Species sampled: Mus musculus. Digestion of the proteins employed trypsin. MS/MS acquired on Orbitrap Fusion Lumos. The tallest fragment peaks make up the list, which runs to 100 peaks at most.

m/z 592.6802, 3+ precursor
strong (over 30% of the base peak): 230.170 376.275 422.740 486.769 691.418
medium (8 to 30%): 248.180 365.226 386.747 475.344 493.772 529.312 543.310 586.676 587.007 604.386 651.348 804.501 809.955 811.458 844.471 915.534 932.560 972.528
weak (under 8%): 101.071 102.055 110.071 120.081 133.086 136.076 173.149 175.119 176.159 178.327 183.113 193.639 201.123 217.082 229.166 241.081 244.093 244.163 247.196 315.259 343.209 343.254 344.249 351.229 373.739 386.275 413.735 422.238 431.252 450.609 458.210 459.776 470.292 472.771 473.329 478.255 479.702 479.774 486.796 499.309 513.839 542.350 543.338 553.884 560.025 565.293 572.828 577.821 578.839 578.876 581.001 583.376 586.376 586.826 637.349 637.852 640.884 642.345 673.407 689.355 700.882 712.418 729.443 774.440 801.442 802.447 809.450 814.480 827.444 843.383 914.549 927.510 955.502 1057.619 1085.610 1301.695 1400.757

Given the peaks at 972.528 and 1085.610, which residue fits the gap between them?
A residue mass of 113.084, that of leucine or isoleucine (L/I), matches the observed gap of 113.082.

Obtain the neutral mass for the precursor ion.
By the relation M = (m/z − 1.00728) × 3, M is 1775.019 Da.

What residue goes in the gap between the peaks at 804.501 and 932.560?
Measured gap 128.059 versus residue mass 128.059: a match to glutamine (Q).

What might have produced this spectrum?
(tmt)-RTLEDQLSEVK(tmt) [confident, 99%]

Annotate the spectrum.
imm(Q): 101.071
imm(E): 102.055
int. LS-H2O: 183.113
b1(2+): 193.639
int. LS: 201.123
int. SE: 217.082
intact tag: 230.170
int. DQ: 244.093
b2(2+): 244.163
b4(2+): 365.226
y1: 376.275
b1: 386.275
b5-H2O(2+): 413.735
b5(2+): 422.740
b2-NH3: 470.292
y2: 475.344
b6-NH3(2+): 478.255
b6(2+): 486.769
b7(2+): 543.310
b8-H2O(2+): 577.821
b3-NH3: 583.376
y3-H2O: 586.376
parent-H2O(3+): 586.676
b8(2+): 586.826
parent-NH3(3+): 587.007
y3: 604.386
b9-H2O(2+): 642.345
b9(2+): 651.348
y4-H2O: 673.407
y4: 691.418
b10(2+): 700.882
b4-NH3: 712.418
b4: 729.443
y5: 804.501
b5-NH3: 827.444
b5: 844.471
y6-H2O: 914.549
y6-NH3: 915.534
y6: 932.560
b6-NH3: 955.502
b6: 972.528
a7: 1057.619
b7: 1085.610
b9: 1301.695
b10: 1400.757

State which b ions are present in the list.
b1, b2, b4, b5, b6, b7, b8, b9 and b10.

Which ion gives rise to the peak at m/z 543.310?
m/z 543.310 = b7(2+); the first 7 residues (RTLEDQL), charge 2+.

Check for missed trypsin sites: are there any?
The missed-cleavage count is 1, with no cut after R1.

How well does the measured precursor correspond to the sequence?
The calculated m/z comes out at 592.6804, for an error of -0.4 ppm.